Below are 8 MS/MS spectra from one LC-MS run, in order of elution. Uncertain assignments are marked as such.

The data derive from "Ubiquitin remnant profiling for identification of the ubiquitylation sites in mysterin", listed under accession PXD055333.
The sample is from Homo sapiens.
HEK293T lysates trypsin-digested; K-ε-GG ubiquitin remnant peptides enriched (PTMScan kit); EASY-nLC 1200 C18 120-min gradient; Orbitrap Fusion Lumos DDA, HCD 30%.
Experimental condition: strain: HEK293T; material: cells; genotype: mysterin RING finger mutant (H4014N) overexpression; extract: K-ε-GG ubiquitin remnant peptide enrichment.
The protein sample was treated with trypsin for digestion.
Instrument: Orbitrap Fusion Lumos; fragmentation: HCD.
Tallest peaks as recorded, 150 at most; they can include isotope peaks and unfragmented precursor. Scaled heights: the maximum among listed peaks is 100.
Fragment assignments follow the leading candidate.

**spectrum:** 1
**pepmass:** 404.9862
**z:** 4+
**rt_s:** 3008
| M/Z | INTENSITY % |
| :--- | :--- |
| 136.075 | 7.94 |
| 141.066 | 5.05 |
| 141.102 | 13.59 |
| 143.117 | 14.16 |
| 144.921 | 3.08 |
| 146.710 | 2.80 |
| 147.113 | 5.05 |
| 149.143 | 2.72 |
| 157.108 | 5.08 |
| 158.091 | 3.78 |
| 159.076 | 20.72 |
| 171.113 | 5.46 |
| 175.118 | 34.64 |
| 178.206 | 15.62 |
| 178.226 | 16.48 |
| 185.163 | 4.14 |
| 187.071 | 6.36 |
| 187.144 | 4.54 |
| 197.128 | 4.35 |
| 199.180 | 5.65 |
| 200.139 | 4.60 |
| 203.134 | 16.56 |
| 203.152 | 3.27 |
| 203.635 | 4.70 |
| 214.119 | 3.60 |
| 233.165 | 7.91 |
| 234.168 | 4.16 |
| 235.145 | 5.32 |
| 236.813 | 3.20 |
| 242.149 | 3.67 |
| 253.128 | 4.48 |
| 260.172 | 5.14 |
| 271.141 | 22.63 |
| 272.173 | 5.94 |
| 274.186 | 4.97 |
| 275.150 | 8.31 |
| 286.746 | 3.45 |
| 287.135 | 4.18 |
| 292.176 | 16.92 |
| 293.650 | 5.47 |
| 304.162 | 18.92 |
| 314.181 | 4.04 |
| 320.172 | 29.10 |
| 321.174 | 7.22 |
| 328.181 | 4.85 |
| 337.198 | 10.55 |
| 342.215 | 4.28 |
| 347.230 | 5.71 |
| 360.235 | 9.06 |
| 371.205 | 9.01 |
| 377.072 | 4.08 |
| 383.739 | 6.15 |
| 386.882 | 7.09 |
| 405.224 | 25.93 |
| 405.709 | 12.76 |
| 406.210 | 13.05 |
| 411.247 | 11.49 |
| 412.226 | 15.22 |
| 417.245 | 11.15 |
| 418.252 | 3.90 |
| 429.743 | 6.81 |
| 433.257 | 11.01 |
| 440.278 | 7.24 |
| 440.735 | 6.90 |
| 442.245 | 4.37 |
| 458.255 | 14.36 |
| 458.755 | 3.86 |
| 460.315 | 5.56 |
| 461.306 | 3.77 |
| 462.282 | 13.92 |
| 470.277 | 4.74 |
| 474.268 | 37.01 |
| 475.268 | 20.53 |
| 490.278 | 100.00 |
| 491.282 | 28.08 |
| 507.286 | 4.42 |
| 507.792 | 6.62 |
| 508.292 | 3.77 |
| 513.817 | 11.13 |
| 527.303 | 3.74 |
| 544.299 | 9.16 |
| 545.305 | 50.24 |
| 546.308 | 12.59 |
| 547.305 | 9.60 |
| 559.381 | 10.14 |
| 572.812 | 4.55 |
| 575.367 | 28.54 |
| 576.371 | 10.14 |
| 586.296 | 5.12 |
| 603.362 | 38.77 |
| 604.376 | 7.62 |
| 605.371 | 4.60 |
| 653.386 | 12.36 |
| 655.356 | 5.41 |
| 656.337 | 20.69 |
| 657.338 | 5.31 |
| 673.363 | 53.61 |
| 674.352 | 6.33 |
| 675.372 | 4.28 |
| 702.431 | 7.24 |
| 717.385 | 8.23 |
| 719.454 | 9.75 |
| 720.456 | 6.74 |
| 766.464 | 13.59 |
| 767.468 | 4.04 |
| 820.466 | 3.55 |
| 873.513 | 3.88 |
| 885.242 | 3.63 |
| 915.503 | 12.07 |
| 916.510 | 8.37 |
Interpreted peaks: y1 +R 175.118, y2 +E 304.162, y3 +L 417.245, y4 +G 474.268, y5 +A 545.305, y6 +Q 673.363, y7 +K(+114.04) 915.503, y7++ 458.255, y8++ +V 507.792, b2 +RY 320.172, b3 +I 433.257, b4 +G 490.278, b5 +I 603.362, b6 +V 702.431, y1-H2O 157.108, y1-NH3 158.091, y2-NH3 287.135, y6-H2O 655.356, y6-NH3 656.337, y6-H2O++ 328.181, a2 292.176, a4 462.282, a5 575.367, int IG-CO 143.117, int IG 171.113, int AGL 242.149, int VK(+114.04) 342.215, int K(+114.04)Q 371.205, int K(+114.04)QA 442.245, immonium Y 136.075, b2 M+1 321.174, y3 M+1 418.252, y7++ M+1 458.755, y4 M+1 475.268, b4 M+1 491.282, y8++ M+1 508.292, y5 M+1 546.308, a5 M+1 576.371, y6-NH3 M+1 657.338, y7 M+1 916.510
Sequence: RYIGIVK(+114.04)QAGLER
Reliability: 0.99
Runners-up: nothing close
Modified residues: a diglycine remnant of ubiquitin on K7
Monoisotopic mass: 1615.9158 Da
Explained intensity: 56%
Bonds covered: 11 of 12
Protein's organism: Homo sapiens

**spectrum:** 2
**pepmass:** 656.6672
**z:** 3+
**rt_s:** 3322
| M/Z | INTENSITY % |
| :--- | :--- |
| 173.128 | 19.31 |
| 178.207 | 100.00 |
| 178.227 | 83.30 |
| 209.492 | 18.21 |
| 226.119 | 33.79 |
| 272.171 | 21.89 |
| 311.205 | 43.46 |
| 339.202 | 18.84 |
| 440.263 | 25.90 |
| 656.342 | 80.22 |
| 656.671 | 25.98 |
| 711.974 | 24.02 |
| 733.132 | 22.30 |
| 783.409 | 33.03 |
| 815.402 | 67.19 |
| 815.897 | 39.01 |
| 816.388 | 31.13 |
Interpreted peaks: y2 +PR 272.171, y4 +PA 440.263, y14++ 815.402, b3 +APG 226.119, b4 +I 339.202, parent+++ 656.671, y14++ M+1 815.897
Sequence: APGIPSGM(+15.99)ETLK(+114.04)DTPAPR
Reliability: 0.60
Runners-up: nothing close

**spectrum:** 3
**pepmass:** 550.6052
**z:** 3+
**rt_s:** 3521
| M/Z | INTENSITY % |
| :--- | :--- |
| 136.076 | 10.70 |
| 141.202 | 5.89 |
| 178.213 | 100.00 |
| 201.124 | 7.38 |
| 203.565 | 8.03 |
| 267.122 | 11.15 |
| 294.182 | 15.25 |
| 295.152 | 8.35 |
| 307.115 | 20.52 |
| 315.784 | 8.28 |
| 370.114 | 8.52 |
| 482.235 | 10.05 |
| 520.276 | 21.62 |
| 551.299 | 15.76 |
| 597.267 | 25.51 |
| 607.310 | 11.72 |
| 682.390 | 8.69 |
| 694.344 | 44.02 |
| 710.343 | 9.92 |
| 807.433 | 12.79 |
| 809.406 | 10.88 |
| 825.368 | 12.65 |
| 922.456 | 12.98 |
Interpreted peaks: y2 +FK 294.182, y4 +PE 520.276, y5 +S 607.310, y6 +S 694.344, y7 +I 807.433, y8 +D 922.456, y5-H2O++ 295.152, b4-H2O 482.235, b5-H2O 597.267, b6-H2O 710.343, int IS 201.124
Sequence: EGAK(+114.04)DIDISSPEFK
Reliability: 0.90
Runners-up: nothing close
Modified residues: a diglycine remnant of ubiquitin on K4
Monoisotopic mass: 1648.7944 Da
Explained intensity: 45%
Bonds covered: 6 of 13
Protein's organism: Homo sapiens

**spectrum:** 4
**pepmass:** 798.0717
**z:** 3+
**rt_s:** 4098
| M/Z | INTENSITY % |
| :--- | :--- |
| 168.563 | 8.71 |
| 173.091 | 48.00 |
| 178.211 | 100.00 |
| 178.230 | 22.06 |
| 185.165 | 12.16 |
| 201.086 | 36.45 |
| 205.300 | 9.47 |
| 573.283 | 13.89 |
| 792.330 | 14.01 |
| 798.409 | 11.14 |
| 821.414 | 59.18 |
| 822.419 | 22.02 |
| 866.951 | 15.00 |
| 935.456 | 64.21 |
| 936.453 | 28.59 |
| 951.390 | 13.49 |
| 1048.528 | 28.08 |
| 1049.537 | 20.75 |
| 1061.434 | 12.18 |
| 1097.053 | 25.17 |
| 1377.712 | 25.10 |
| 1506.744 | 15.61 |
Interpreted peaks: y7 821.414, y8 +N 935.456, y9 +I 1048.528, y11 +SK(+114.04) 1377.712, y12 +E 1506.744, y14++ +LL 866.951, b2 +AE 201.086, a2 173.091, y7 M+1 822.419, y8 M+1 936.453, y9 M+1 1049.537
Sequence: AESDGSLLLESK(+114.04)INPNTAYQK
Reliability: 0.90
Runners-up: nothing close
Modified residues: a diglycine remnant of ubiquitin on K12
Monoisotopic mass: 2391.1918 Da
Explained intensity: 60%
Bonds covered: 7 of 20

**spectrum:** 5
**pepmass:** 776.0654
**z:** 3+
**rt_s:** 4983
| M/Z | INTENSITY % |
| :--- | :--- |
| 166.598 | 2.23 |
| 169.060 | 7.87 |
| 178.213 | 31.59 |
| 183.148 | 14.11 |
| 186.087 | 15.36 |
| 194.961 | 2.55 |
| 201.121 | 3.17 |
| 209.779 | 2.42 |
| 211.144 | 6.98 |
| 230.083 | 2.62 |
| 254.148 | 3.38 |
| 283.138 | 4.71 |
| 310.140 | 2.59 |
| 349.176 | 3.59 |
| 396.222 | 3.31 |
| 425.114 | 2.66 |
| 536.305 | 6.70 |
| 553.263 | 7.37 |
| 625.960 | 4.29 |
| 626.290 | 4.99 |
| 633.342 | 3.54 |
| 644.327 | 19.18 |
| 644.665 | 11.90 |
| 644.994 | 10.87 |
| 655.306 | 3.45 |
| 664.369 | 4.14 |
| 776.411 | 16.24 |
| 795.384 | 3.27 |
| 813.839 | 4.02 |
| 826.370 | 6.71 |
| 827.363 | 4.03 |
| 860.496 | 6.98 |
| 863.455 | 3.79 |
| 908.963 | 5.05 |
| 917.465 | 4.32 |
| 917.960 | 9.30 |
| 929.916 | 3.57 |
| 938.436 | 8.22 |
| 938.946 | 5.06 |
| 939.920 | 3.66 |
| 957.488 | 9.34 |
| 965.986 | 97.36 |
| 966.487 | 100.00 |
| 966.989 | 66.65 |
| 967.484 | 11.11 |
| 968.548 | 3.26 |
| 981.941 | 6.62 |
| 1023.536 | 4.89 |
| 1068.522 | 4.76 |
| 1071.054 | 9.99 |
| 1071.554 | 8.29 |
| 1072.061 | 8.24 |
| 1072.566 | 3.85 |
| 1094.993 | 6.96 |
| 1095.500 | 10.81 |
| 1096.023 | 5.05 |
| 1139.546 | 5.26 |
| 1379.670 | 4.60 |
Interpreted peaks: y3 +SDK 349.176, y5 +GF 553.263, y7 +C(+57.02)L 826.370, y8 +K(+114.04) 1068.522, y9 +A 1139.546, y15++ 917.465, y16++ +P 965.986, y18++ +PL 1071.054, b2 +GQ 186.087, b3 +P 283.138, b4 +L 396.222, y15-NH3++ 908.963, y16-NH3++ 957.488, b2-NH3 169.060, int PL-CO 183.148, int PL 211.144, int PPD 310.140, int PPDLL 536.305, int PPDLLQ 664.369, y15++ M+1 917.960, y16++ M+1 966.487, y16++ M+2 966.989, y16++ M+3 967.484, y18++ M+1 1071.554, y18++ M+2 1072.061, y18++ M+3 1072.566
Sequence: GQPLPPDLLQQAK(+114.04)C(+57.02)LGFSDK
Reliability: 0.90
Runners-up: nothing close
Modified residues: a diglycine remnant of ubiquitin on K13 and carbamidomethylation on C14
Monoisotopic mass: 2325.1787 Da
Explained intensity: 67%
Bonds covered: 9 of 19
Protein's organism: Homo sapiens

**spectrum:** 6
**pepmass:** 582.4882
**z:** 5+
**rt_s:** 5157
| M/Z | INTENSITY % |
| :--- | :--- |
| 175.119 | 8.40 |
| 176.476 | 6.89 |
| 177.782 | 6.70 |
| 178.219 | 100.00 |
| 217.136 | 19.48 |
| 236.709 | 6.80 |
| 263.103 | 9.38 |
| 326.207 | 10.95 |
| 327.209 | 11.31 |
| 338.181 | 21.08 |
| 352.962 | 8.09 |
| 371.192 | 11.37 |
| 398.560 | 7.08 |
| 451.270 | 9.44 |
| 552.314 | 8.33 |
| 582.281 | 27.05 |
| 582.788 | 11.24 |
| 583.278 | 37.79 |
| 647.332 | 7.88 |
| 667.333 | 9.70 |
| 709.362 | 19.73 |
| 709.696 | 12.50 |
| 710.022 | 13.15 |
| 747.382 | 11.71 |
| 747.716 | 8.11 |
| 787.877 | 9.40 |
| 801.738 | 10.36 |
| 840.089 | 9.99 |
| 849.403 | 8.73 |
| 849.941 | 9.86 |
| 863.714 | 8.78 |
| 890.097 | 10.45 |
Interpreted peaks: y1 +R 175.119, y2 +Y 338.181, y3 +L 451.270, y4 +T 552.314, y5 +D 667.333, y14+++ 647.332, y16+++ +AD 709.362, a2 217.136, y16+++ M+1 709.696
Sequence: MLFDYLADK(+114.04)HGFRQEYLDTLYR
Reliability: 0.90
Runners-up: nothing close
Modified residues: a diglycine remnant of ubiquitin on K9
Monoisotopic mass: 2907.4014 Da
Explained intensity: 25%
Bonds covered: 7 of 21
Protein's organism: Homo sapiens

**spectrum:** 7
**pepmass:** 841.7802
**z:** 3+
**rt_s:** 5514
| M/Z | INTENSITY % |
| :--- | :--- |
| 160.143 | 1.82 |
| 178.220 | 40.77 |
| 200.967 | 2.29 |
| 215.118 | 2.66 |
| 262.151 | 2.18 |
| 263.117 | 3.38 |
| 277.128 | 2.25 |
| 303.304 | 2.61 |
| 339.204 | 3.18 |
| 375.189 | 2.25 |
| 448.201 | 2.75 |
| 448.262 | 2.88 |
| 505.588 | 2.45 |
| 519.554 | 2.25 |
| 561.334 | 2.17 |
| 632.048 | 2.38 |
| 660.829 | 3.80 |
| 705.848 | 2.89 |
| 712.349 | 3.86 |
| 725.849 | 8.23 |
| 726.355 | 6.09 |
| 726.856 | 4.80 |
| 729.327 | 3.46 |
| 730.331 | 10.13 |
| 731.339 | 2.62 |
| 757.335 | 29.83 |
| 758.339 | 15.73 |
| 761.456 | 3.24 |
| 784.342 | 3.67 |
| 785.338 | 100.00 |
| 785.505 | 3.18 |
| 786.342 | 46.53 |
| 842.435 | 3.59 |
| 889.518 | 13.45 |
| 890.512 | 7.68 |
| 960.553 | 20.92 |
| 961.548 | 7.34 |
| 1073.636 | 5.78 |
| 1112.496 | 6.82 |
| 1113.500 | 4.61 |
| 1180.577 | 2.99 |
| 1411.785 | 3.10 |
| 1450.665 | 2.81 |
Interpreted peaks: y4 448.262, y7 +SLL 761.456, y9 +GA 889.518, y10 +A 960.553, y11 +I 1073.636, b3 +FYH 448.201, b8 1112.496, b12++ 725.849, int PAGL 339.204, b12++ M+1 726.355, b12++ M+2 726.856, y10 M+1 961.548, b8 M+1 1113.500
Sequence: FYHSGK(+114.04)FMPAGLIAGASLLMVAK
Reliability: 0.90
Runners-up: nothing close
Modified residues: a diglycine remnant of ubiquitin on K6
Monoisotopic mass: 2522.3178 Da
Explained intensity: 22%
Bonds covered: 7 of 22
Protein's organism: Homo sapiens

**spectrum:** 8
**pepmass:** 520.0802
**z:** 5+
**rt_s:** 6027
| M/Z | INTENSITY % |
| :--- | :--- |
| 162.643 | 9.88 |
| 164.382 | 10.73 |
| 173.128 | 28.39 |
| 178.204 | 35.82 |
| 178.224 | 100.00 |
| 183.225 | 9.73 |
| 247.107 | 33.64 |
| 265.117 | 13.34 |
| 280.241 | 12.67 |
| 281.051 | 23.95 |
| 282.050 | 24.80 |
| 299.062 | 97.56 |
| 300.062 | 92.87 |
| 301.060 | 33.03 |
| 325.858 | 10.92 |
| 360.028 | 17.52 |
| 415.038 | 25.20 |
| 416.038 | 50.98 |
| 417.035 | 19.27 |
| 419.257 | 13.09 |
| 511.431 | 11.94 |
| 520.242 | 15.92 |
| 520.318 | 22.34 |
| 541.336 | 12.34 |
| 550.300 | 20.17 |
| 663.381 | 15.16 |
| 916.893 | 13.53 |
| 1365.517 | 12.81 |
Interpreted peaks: y4 419.257, y5 +M 550.300, y6 +L 663.381, a2 265.117
Sequence: EYSLEEVK(+114.04)ELLNKLMLMSGKK
Reliability: 0.35
Runners-up: EYSLEEVKELLNK(+114.04)LMLMSGKK, 0.20
Localization is not certain.